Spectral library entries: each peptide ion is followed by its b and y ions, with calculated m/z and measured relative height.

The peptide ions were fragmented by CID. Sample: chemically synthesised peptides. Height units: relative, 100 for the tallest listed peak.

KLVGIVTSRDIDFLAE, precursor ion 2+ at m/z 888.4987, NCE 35
```
332.182 [1] y3
341.255 [2] b3
398.276 [1] b4
479.250 [2] y4
511.360 [6] b5
591.864 [2] b11^2
594.277 [2] y5
610.429 [4] b6
649.377 [13] b12^2
707.361 [2] y6
711.476 [3] b7
722.912 [30] b13^2
779.454 [86] b14^2
798.508 [2] b8
814.972 [100] b15^2
824.451 [3] y15^2
954.609 [3] b9
978.489 [3] y8
1065.521 [4] y9
1069.636 [9] b10
1166.569 [10] y10
1182.720 [11] b11
1265.637 [14] y11
1297.747 [14] b12
1378.721 [2] y12
1435.743 [6] y13
1444.816 [4] b13
1534.811 [6] y14
1557.900 [1] b14
1647.895 [2] y15
```

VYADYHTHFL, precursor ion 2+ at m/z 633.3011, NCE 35
```
263.139 [26] b2
279.170 [18] y2
334.176 [8] b3
409.203 [10] y6^2
416.229 [10] y3
449.203 [13] b4
466.717 [7] y7^2
494.220 [30] b8^2
502.235 [86] y8^2
517.277 [22] y4
567.754 [100] b9^2
583.767 [65] y9^2
612.266 [7] b5
654.336 [22] y5
749.325 [21] b6
817.399 [27] y6
850.373 [7] b7
932.426 [31] y7
987.432 [33] b8
1003.463 [84] y8
1166.526 [4] y9
```

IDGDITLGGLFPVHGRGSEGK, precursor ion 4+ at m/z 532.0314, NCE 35
```
204.134 [2] y2
229.118 [6] b2
341.849 [6] y10^3
345.680 [1] y7^2
390.872 [12] y11^3
401.167 [4] b4
414.210 [2] y8^2
428.567 [5] y12^3
447.574 [15] y13^3
463.744 [2] y9^2
466.581 [40] y14^3
477.230 [2] y5
504.276 [35] y15^3
512.270 [48] y10^2
514.251 [17] b5
537.958 [2] y16^3
569.306 [3] b17^3
575.653 [8] y17^3
585.804 [56] y11^2
598.316 [8] b18^3
613.995 [3] y18^3
615.298 [10] b6
633.331 [54] y6
641.330 [9] b19^3
642.346 [13] y12^2
660.338 [2] b20^3
670.857 [51] y13^2
690.353 [3] y7
699.368 [100] y14^2
718.383 [2] b14^2
728.383 [5] b7
755.910 [13] y15^2
785.404 [2] b8
806.434 [9] y16^2
824.944 [3] b16^2
842.425 [10] b9
955.509 [9] b10
```

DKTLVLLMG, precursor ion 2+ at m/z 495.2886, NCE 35
```
207.080 [20] y2
244.129 [5] b2
320.164 [13] y3
392.252 [12] b7^2
433.248 [63] y4
437.775 [2] y8^2
458.261 [100] b4
532.316 [10] y5
557.329 [76] b5
645.400 [2] y6
670.413 [24] b6
746.448 [5] y7
783.497 [60] b7
```

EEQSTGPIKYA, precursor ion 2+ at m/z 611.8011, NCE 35
```
253.118 [72] y2
259.092 [5] b2
375.213 [4] y7^2
381.213 [100] y3
387.151 [6] b3
474.183 [12] b4
482.759 [19] y9^2
485.746 [6] b9^2
494.297 [5] y4
547.280 [4] y10^2
567.277 [59] b10^2
575.231 [15] b5
591.350 [32] y5
632.252 [5] b6
648.372 [57] y6
729.305 [2] b7
749.419 [20] y7
836.451 [24] y8
842.389 [31] b8
964.510 [15] y9
970.484 [38] b9
1133.547 [1] b10
```

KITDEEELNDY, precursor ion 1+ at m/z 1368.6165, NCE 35
```
458.261 [5] b4
587.304 [4] b5
653.278 [1] y5
716.346 [10] b6
782.320 [1] y6
845.389 [22] b7
911.363 [5] y7
958.473 [46] b8
1026.390 [1] y8
1072.516 [27] b9
1127.438 [2] y9
1187.543 [100] b10
1240.522 [1] y10
```

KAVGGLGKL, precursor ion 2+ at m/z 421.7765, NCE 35
```
132.102 [3] y1
200.139 [4] b2
244.166 [1] y5^2
260.197 [3] y2
299.208 [8] b3
317.218 [4] y3
356.229 [15] b4
357.729 [2] y8^2
413.251 [100] b5
430.302 [2] y4
487.324 [4] y5
526.335 [16] b6
544.345 [16] y6
583.356 [24] b7
643.414 [24] y7
711.451 [14] b8
714.451 [32] y8
```

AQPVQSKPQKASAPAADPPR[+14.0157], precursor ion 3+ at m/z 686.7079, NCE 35
```
200.103 [1] b2
286.187 [1] y2
369.201 [2] y7^2
383.240 [47] y3
582.330 [1] b11^2
611.315 [1] b6
625.846 [2] b12^2
640.341 [1] y6
660.357 [3] y13^2
661.365 [13] b13^2
737.394 [16] y7
739.410 [15] b7
767.920 [3] y15^2
808.431 [1] y8
831.950 [3] y16^2
838.442 [100] b17^2
881.484 [2] y17^2
895.463 [2] y9
930.010 [45] y18^2
966.500 [1] y10
1321.722 [2] b13
```

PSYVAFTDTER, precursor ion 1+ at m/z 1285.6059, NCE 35
```
405.209 [100] y3
447.224 [7] b4
518.261 [22] b5
520.236 [17] y4
621.284 [11] y5
665.329 [36] b6
766.377 [10] b7
768.352 [17] y6
839.389 [34] y7
881.404 [35] b8
938.458 [21] y8
982.452 [12] b9
1101.521 [28] y9
1111.494 [39] b10
1188.553 [15] y10
```

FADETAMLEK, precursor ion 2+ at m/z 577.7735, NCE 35
```
219.113 [22] b2
276.155 [5] y2
334.140 [10] b3
346.686 [1] y6^2
389.239 [10] y3
463.182 [11] b4
468.721 [3] y8^2
520.280 [14] y4
564.230 [7] b5
591.317 [20] y5
635.267 [5] b6
692.365 [31] y6
766.308 [5] b7
821.407 [18] y7
879.392 [5] b8
936.434 [100] y8
1007.471 [11] y9
1008.434 [10] b9
```

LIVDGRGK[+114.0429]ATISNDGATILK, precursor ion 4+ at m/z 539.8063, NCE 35
```
227.175 [7] b2
416.232 [1] y8^2
441.271 [3] b4
442.589 [1] b12^3
459.748 [2] y9^2
474.329 [3] y4
501.611 [2] y14^3
512.799 [2] b9^2
516.290 [1] y10^2
518.946 [6] b14^3
572.651 [10] y16^3
602.387 [5] y6
610.994 [5] y17^3
633.009 [3] b18^3
644.017 [100] y18^3
654.393 [1] b6
663.380 [1] b12^2
670.704 [1] b19^3
681.711 [5] y19^3
717.414 [4] y7
723.402 [1] y13^2
831.457 [1] y8
918.489 [2] y9
```